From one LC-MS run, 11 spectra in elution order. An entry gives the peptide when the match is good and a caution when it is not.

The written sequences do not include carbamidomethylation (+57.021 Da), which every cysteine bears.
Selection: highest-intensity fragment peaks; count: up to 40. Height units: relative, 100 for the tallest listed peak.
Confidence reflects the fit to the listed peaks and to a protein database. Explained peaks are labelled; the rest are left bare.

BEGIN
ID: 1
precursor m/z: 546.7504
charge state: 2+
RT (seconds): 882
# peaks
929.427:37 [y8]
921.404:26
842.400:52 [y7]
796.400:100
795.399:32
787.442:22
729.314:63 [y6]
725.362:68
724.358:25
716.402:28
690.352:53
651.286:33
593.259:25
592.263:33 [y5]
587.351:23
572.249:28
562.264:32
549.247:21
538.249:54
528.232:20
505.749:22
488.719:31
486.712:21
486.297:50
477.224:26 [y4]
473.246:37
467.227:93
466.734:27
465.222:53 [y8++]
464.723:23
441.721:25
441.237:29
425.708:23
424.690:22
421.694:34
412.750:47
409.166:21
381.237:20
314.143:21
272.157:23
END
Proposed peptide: YSLHDNSEK
Est. probability: 0.99
Molecular formula: C46H69N13O18
Bond coverage: 5 of 8
Neutral mass: 1091.486 Da
Order not fixed by the main ion series: N6-K9

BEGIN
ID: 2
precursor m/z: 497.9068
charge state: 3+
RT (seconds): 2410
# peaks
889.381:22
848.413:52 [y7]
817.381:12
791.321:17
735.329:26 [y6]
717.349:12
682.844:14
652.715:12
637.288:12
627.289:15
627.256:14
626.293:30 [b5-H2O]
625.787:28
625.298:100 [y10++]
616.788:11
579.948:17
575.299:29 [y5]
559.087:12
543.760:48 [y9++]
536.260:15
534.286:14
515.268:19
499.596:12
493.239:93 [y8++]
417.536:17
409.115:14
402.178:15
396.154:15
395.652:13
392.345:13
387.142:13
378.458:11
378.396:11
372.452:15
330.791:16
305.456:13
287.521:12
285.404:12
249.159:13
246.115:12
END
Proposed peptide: ELYTHLCDVVDK
Est. probability: 0.99
Molecular formula: C65H102N16O22S
Bond coverage: 6 of 11
Neutral mass: 1490.699 Da
Order not fixed by the main ion series: E1-L2, D8-K12

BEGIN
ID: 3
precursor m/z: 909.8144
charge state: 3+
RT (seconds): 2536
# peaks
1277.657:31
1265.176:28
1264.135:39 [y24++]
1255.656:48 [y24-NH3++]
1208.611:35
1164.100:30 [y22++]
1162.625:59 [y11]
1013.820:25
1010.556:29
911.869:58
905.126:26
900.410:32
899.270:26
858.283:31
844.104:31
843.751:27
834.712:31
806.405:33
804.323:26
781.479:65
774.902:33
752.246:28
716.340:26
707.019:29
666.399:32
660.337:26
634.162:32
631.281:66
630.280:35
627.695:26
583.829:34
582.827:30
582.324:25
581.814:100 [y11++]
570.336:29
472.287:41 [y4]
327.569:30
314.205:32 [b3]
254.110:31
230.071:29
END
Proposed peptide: TVLSSSLNNHPQTSVPNASALHPSLR
Est. probability: 0.60
Neutral mass: 2726.421 Da

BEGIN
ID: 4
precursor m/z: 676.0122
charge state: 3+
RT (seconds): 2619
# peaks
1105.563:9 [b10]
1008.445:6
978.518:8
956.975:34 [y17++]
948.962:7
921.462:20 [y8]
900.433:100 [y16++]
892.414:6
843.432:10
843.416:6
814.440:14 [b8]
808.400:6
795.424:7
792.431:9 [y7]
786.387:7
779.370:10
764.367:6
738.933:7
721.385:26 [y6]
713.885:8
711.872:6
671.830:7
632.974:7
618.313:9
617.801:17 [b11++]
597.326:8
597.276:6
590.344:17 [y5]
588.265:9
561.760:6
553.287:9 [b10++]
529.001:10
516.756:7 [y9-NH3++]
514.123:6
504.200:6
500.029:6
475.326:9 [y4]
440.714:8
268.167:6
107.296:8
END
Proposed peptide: IIDSARSAYQEAMDISKK
Est. probability: 0.90
Molecular formula: C86H144N24O30S
Bond coverage: 8 of 17
Neutral mass: 2025.015 Da
Order not fixed by the main ion series: D3-A8, Y9-Q10, I15-K18

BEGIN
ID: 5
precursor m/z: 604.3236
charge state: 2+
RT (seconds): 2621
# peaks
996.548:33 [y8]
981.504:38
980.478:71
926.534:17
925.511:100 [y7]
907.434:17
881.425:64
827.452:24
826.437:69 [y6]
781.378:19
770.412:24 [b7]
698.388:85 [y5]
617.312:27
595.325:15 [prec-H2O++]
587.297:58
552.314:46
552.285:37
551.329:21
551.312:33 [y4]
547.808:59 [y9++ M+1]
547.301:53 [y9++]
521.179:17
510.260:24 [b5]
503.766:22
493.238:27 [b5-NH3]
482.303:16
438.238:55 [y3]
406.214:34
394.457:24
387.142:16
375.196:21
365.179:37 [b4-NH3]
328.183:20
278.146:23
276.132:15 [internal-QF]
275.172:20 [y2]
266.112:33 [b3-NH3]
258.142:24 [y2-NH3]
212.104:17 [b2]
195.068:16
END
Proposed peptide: NPAVQFLYQK
Est. probability: 0.99
Molecular formula: C57H86N14O15
Bond coverage: 8 of 9
Neutral mass: 1206.633 Da
Order not fixed by the main ion series: Q9-K10

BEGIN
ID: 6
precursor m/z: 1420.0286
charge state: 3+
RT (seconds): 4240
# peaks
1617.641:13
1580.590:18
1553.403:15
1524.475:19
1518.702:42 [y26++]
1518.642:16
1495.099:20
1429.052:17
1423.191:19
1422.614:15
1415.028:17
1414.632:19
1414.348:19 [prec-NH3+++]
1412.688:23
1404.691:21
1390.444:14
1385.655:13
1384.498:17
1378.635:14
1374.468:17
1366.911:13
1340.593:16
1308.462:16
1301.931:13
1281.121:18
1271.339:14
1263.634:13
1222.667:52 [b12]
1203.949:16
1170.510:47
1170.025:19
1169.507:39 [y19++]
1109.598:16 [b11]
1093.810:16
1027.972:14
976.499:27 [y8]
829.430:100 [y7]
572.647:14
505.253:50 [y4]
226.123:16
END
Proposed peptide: ANTLGPTLVQNLPSSVQTVCESWNNINTNEFPNIGSWR
Est. probability: 0.60
Neutral mass: 4257.064 Da

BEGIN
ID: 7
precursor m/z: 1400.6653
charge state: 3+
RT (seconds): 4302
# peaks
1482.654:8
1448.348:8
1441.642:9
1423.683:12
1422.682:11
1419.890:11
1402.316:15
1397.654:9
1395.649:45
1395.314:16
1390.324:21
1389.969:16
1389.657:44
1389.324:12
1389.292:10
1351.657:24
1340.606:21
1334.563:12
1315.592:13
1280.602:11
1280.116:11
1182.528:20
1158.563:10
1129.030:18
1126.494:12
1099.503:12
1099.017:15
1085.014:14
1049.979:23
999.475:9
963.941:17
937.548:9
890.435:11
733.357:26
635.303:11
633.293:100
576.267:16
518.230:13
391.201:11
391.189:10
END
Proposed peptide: none found
Neutral mass: 4198.974 Da

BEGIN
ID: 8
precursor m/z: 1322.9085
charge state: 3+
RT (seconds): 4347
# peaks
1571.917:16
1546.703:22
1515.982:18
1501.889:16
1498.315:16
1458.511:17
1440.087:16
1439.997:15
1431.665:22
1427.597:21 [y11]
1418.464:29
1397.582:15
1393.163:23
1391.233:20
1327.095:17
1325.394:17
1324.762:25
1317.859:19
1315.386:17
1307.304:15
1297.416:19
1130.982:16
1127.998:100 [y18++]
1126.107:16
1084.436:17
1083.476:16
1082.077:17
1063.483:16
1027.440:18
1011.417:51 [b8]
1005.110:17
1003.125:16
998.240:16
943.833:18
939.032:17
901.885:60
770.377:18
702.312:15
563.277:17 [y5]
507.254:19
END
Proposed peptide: CWTYETAVALDCEIPNELPYNDYFEYFGPDFK
Est. probability: 0.60
Neutral mass: 3965.704 Da

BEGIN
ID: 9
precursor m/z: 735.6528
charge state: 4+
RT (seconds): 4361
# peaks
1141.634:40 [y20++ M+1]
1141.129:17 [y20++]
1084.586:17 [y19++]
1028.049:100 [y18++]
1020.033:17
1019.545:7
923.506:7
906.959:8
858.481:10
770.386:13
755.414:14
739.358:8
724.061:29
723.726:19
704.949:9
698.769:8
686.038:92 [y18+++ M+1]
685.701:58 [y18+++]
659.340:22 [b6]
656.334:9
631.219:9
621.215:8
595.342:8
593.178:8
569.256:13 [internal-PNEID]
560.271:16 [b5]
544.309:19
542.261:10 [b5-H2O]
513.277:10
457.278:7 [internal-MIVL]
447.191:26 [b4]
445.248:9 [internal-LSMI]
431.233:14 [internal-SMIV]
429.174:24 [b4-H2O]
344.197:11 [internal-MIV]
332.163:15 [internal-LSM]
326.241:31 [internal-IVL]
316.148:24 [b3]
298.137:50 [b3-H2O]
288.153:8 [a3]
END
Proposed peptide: DLSMIVLLPNEIDGLQKLEEKLTAEK
Est. probability: 0.60
Neutral mass: 2938.582 Da

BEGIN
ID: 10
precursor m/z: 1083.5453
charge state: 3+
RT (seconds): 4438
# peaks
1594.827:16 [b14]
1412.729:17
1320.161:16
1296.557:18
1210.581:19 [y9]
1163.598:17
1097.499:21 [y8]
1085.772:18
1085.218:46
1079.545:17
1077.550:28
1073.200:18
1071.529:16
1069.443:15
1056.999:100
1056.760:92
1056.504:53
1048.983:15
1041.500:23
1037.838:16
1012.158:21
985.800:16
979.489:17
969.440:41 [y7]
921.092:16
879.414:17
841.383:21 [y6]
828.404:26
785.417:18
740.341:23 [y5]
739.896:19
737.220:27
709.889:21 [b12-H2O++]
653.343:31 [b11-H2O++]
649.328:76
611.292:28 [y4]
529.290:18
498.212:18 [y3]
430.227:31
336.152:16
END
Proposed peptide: RLDLILSFDYSLSAPFEALQQTELYCR
Est. probability: 0.90
Molecular formula: C147H226N36O45S
Bond coverage: 8 of 26
Neutral mass: 3247.614 Da
Order not fixed by the main ion series: R1-A14, P15-A18, Y25-R27

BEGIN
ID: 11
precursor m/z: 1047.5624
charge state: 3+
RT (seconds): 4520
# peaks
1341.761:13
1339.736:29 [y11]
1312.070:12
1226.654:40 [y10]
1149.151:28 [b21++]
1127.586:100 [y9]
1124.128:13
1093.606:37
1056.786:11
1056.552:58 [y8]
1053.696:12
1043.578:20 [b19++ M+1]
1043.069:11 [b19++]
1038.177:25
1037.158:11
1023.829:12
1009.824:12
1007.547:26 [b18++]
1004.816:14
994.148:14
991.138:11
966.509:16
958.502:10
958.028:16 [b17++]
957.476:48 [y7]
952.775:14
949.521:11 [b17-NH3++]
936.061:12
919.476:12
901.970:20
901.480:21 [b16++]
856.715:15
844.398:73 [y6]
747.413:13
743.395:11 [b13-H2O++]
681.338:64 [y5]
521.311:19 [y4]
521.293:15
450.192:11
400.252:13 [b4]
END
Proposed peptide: SAKLFFDLFLSSFQGLLVAVLYCFLNK
Est. probability: 0.90
Molecular formula: C153H230N32O37S
Bond coverage: 9 of 26
Neutral mass: 3139.665 Da
Order not fixed by the main ion series: S1-L4, F5-L16, F24-K27

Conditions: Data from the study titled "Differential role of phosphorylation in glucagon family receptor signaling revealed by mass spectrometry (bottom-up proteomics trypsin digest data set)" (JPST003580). Origin (species): Homo sapiens. FreeStyle 293-F lysates; anti-FLAG (or streptavidin) enrichment on AssayMap Bravo; reduction, alkylation, trypsin/Lys-C digest; nanoElute C18 80 min gradient on timsTOF Pro, DDA-PASEF and DIA-PASEF; Mascot search and Skyline quantification. Sample details: strain: FreeStyle 293-F; material: cells; treatment: glucagon (1-29); dose: 1 µM; time: 10 min. Proteins were proteolysed with trypsin.